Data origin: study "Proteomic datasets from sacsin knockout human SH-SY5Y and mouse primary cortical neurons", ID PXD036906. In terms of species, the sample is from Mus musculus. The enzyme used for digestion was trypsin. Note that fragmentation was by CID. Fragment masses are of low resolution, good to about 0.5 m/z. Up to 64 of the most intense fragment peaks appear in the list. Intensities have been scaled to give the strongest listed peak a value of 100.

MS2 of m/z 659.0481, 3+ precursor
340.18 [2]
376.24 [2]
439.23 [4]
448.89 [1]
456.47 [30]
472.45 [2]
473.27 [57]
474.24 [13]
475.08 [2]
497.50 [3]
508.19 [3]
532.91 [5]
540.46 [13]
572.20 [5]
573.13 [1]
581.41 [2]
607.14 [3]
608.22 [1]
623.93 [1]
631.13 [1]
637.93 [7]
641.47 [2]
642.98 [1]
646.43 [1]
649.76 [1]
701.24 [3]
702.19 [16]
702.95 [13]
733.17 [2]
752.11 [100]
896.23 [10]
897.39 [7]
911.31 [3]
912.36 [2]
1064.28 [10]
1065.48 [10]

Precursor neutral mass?
1974.122 Da. Working: subtract the proton mass 1.00728 from the m/z, then multiply by 3.

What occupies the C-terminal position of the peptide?
K (lysine).

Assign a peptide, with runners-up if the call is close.
[+229.1629]-PSTFAYPAPLEVPK[+229.1629], probability 99%

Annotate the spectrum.
752.11 = b(12)++; 473.27 = y(2); 456.47 = y(6)++; 702.19 = b(11)++; 540.46 = y(8)++; 474.24 = y(2) isotope; 1064.28 = b(8); 896.23 = b(6); 637.93 = b(10)++; 897.39 = b(6) isotope; 572.20 = y(3); 532.91 = b(8)++; 911.31 = y(6); 701.24 = y(4); 581.41 = b(9)++; 733.17 = b(5); 912.36 = y(6) isotope; 573.13 = y(3) isotope

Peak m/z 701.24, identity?
The peak at m/z 701.24 belongs to y(4), i.e. the last 4 residues (EVPK), charge 1+.